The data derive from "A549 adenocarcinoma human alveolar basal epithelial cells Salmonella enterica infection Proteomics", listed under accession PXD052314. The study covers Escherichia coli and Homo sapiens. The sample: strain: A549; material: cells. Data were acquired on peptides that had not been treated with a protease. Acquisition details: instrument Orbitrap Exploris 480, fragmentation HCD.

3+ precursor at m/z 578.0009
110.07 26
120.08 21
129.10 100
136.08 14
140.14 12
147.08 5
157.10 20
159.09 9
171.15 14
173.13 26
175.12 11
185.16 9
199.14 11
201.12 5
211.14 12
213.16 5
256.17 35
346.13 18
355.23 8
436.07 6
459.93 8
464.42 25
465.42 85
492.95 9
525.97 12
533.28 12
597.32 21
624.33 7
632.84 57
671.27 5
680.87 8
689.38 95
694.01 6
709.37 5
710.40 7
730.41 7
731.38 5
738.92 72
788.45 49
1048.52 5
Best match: GVVVLAKSYNEQRIR 99%
Chemical formula: C76H130N24O22
Backbone bonds with an ion: 7 of 14
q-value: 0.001
Observed mass: 1730.981 Da
Peak labels: 175.12 y1 +R; 533.28 y8^2; 597.32 y9^2 +K; 632.84 y10^2 +A; 689.38 y11^2 +L; 738.92 y12^2 +V; 492.95 y12^3; 788.45 y13^2 +V; 525.97 y13^3; 157.10 b2 +GV; 256.17 b3 +V; 355.23 b4 +V; 1048.52 y8-NH3; 624.33 y10-NH3^2; 680.87 y11-NH3^2; 730.41 y12-NH3^2; 129.10 a2; 171.15 int(VV-CO); 185.16 int(VL-CO); 199.14 int(VV); 213.16 int(VL); 136.08 immonium Y